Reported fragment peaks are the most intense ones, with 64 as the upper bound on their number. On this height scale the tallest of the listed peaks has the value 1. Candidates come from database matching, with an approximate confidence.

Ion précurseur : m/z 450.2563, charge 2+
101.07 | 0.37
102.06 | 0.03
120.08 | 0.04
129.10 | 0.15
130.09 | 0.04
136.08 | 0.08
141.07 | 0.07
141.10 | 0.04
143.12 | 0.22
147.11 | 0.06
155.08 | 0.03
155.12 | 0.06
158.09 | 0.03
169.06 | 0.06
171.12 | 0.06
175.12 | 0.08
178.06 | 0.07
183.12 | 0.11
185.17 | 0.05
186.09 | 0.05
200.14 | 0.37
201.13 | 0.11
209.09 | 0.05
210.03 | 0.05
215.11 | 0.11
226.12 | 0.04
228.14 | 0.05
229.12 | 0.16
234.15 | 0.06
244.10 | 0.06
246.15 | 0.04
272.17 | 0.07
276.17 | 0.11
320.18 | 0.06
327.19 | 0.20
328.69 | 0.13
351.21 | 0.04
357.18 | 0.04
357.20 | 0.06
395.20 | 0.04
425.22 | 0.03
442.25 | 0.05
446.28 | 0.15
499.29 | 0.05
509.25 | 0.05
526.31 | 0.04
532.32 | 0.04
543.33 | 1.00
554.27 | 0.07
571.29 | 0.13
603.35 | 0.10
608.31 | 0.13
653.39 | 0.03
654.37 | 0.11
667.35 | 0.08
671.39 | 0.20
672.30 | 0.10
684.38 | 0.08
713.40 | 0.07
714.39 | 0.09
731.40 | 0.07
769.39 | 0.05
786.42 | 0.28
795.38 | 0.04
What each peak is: 175.12 -> y1 +R; 276.17 -> y2 +T; 446.28 -> y4 +GL; 543.33 -> y5 +P; 272.17 -> y5(2+); 671.39 -> y6 +Q; 786.42 -> y7 +D; 229.12 -> b2 +ID; 357.18 -> b3 +Q; 158.09 -> y1-NH3; 526.31 -> y5-NH3; 654.37 -> y6-NH3; 327.19 -> y6-H2O(2+); 769.39 -> y7-NH3; 201.13 -> a2; 101.07 -> immonium Q
Ranking: {"IDQPGLTR": "99%"}
Modified residues: none | Chemical formula: C38H66N12O13 | Error: +12.0 ppm | Explained intensity: 45% | Backbone bonds with an ion: 6 of 7 | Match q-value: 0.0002 | Measured neutral mass: 898.498 Da | Order taken from the database: G5-L6

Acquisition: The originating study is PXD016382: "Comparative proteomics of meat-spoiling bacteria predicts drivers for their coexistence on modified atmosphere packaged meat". Sample details: material: bacterial cells; medium: meat simulation medium; time: exponential growth phase. Protease for the digest: trypsin. Instrument: Q Exactive HF-X (fragmentation by HCD).